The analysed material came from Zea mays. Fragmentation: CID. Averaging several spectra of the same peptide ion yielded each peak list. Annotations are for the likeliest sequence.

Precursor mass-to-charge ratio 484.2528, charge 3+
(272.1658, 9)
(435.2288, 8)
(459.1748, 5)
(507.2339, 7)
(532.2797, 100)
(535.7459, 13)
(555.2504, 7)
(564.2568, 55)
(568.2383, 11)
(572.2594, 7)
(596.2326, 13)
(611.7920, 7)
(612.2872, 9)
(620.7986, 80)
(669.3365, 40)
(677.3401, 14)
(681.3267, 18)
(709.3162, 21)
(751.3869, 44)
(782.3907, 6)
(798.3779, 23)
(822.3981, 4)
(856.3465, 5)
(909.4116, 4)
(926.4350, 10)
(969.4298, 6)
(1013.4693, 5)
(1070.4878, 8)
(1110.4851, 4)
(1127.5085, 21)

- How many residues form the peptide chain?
  A total of 13 residues.

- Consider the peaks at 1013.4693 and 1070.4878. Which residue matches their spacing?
  gap=57.0185; residue=glycine (G); residue mass=57.0215

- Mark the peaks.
  - 272.1658: y2+ +PR
- 435.2288: y3+ +Y
- 532.2797: y4+ +P
- 669.3365: y5+ +H
- 798.3779: y6+ +E
- 926.4350: y7+ +Q
- 1013.4693: y8+ +S
- 507.2339: y8++
- 1070.4878: y9+ +G
- 535.7459: y9++
- 1127.5085: y10+ +G
- 564.2568: y10++
- 620.7986: y11++ +L
- 677.3401: y12++ +I
- 782.3907: b8+
- 909.4116: y7-NH3+
- 1110.4851: y10-NH3+
- 555.2504: y10-H2O++
- 611.7920: y11-H2O++
- 612.2872: y11-NH3++

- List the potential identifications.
  PILGGSQEHPYPR
Confidence: 99%
Close rivals: none close

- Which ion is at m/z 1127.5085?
  Ion: y10+. m/z: 1127.5085. Corresponds to the last 10 residues (GGSQEHPYPR), charge 1+.

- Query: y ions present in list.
  y2, y3, y4, y5, y6, y7, y8, y9, y10, y11 and y12.

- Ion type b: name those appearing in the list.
  b8.